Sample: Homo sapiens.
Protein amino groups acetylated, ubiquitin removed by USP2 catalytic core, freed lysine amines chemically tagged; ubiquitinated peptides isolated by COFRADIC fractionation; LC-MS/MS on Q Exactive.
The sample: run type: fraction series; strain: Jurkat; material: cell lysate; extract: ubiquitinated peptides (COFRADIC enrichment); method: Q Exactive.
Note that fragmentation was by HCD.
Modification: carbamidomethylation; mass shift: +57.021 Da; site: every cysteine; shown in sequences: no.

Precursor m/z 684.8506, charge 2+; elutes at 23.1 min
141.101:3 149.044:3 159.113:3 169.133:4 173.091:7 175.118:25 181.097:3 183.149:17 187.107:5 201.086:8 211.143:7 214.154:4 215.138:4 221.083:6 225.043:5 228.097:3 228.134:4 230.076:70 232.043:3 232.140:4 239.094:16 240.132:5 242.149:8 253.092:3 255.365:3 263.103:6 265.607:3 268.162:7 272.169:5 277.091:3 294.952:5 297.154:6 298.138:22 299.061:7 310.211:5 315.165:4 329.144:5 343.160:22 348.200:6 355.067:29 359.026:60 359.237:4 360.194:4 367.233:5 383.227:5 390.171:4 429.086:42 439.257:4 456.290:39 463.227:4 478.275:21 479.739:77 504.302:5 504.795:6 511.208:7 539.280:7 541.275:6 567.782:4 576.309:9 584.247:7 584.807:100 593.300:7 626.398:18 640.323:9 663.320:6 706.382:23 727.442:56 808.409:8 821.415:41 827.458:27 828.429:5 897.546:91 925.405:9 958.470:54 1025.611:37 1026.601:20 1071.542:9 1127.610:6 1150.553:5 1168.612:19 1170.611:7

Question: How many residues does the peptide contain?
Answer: Its length is 12 residues.

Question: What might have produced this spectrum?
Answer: AEPIHDLDFVGR, 0.99

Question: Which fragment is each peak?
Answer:
| m/z | ion |
|---|---|
| 175.118 | y1 |
| 232.140 | y2 |
| 478.275 | y4 |
| 593.300 | y5 |
| 706.382 | y6 |
| 821.415 | y7 |
| 958.470 | y8 |
| 479.739 | y8^2+ |
| 1168.612 | y10 |
| 584.807 | y10^2+ |
| 201.086 | b2 |
| 298.138 | b3 |
| 640.323 | y11-H2O^2+ |
| 173.091 | a2 |
| 348.200 | internal-PIH |
| 463.227 | internal-PIHD |
| 576.309 | internal-PIHDL |

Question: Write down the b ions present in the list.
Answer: b2 and b3.

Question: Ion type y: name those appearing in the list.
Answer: y1, y2, y4, y5, y6, y7, y8 and y10.

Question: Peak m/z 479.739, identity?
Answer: m/z 479.739: y8^2+, the last 8 residues (HDLDFVGR), charge 2+.

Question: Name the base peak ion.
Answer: The ion at m/z 584.807 is y10^2+, corresponding to the last 10 residues (PIHDLDFVGR), charge 2+.